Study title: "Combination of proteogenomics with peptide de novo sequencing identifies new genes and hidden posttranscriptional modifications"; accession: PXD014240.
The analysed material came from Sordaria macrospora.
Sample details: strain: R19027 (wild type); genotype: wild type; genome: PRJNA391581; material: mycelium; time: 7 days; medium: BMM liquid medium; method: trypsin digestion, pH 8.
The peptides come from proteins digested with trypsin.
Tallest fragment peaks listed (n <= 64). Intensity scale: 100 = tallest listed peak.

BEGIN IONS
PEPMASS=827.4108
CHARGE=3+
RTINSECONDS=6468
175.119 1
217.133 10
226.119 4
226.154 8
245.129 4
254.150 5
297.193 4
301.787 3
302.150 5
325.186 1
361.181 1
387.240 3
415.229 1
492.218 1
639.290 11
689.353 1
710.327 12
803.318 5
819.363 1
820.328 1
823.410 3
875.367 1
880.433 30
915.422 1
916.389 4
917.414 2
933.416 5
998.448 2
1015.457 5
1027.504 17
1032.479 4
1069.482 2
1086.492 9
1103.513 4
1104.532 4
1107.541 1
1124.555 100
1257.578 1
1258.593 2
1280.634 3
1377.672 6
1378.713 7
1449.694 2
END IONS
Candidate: NGYGNQWLVAPGVPFGLAFMGER (99%)
Chemical formula: C115H166N30O30S
Calculated mass: 2479.2107 Da
Precursor error: -0.0 ppm
Marked peaks: [(175.119, "y1"), (217.133, "int(PF-CO)"), (226.119, "int(APG)"), (245.129, "int(PF)"), (254.150, "int(PGV)"), (302.150, "int(PFG)"), (325.186, "int(VAPG)"), (361.181, "y3"), (415.229, "int(PFGL)"), (492.218, "y4"), (639.290, "y5"), (689.353, "y13 2+"), (710.327, "y6"), (803.318, "b7-NH3"), (820.328, "b7"), (823.410, "y7"), (880.433, "y8"), (915.422, "b8-H2O"), (916.389, "b8-NH3"), (933.416, "b8"), (1015.457, "b9-NH3"), (1027.504, "y9"), (1032.479, "b9"), (1086.492, "b10-NH3"), (1103.513, "b10"), (1107.541, "y10-NH3"), (1124.555, "y10"), (1257.578, "b12"), (1280.634, "y12"), (1377.672, "y13")]